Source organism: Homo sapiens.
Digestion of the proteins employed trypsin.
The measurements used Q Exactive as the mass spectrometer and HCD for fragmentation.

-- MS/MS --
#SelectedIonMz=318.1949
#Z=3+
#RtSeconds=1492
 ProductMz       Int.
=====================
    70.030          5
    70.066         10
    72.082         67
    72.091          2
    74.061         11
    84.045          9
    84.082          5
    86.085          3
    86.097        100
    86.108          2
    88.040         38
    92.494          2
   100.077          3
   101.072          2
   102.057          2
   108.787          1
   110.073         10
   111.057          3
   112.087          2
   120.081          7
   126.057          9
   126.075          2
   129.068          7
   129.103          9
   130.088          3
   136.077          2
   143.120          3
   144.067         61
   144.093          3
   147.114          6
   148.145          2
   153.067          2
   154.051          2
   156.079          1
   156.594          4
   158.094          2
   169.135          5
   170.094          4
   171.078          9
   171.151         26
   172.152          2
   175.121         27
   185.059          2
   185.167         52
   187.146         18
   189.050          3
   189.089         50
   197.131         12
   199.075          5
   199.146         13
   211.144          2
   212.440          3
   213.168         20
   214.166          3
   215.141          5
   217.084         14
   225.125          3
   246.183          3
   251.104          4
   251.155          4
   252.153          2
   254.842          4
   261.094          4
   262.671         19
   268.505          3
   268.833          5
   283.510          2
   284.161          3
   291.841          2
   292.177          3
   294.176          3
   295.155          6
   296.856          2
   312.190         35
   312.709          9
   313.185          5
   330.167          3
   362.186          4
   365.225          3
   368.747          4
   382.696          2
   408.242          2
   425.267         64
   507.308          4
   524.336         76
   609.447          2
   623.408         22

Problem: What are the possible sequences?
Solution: DTLVVLHR (very strong, 99%)

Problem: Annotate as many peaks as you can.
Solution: y1 175.121 | y2 2+ 156.594 | y3 425.267 | y4 524.336 | y4 2+ 262.671 | y5 623.408 | y6 2+ 368.747 | b2 217.084 | b3 330.167 | y1-NH3 158.094 | y2-NH3 295.155 | y3-NH3 408.242 | y4-NH3 507.308 | b2-H2O 199.075 | a1 88.040 | a2 189.089 | parent-H2O 3+ 312.190 | int. VV-CO 171.151 | int. TL-CO 187.146 | int. TL-H2O 197.131 | int. VV 199.146 | int. TL 215.141 | int. LH 251.155 | imm V 72.082 | imm T 74.061 | imm L/I 86.097 | imm H 110.073 | imm R-NH3 112.087

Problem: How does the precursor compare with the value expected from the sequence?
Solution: That is an error of +13.3 ppm, since the calculated m/z is 318.1907.

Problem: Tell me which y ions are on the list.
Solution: y1, y2, y3, y4, y5 and y6.

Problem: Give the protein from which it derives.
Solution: Cyclin-dependent kinase inhibitor 2A (CDKN2A, P42771), residues 92 to 99; number of other genes with the same peptide: 1.

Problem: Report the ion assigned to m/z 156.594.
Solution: The m/z 156.594 peak is y2 2+, meaning the last 2 residues (HR), charge 2+.